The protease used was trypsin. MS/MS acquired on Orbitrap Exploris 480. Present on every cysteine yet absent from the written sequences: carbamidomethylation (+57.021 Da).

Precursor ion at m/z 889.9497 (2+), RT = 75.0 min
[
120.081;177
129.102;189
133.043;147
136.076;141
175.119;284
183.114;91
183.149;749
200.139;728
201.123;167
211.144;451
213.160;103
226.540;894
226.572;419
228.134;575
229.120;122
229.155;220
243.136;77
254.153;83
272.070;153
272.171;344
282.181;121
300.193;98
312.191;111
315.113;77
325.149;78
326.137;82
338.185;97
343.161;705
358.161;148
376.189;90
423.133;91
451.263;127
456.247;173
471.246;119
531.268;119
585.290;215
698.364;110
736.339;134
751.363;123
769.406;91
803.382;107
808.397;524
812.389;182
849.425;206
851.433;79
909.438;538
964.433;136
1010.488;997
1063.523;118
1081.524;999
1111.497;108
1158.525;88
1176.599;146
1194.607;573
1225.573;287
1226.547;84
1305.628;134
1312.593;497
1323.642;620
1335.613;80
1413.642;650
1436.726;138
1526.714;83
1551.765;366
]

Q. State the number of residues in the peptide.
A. It contains 16 residues.

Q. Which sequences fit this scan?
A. NIDIELATTGGQDIYR (99%)

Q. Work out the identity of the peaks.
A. 136.076 = imm. Y, 175.119 = y1, 200.139 = a2, 201.123 = int. ID-CO, 228.134 = b2, 229.120 = int. ID, 243.136 = int. IE, 325.149 = b3-H2O, 326.137 = b3-NH3, 338.185 = y2, 343.161 = b3, 358.161 = int. DIE, 451.263 = y3, 456.247 = b4, 471.246 = int. IDIE, 585.290 = b5, 698.364 = b6, 751.363 = y6, 769.406 = b7, 808.397 = y7, 909.438 = y8, 1010.488 = y9, 1063.523 = y10-H2O, 1081.524 = y10, 1176.599 = y11-H2O, 1194.607 = y11, 1305.628 = y12-H2O, 1323.642 = y12, 1436.726 = y13, 1551.765 = y14

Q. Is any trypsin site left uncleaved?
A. It has none.

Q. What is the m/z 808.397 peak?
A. That peak, m/z 808.397, is y7: the last 7 residues (GGQDIYR), charge 1+.

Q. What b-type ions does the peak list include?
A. b2, b3, b4, b5, b6 and b7.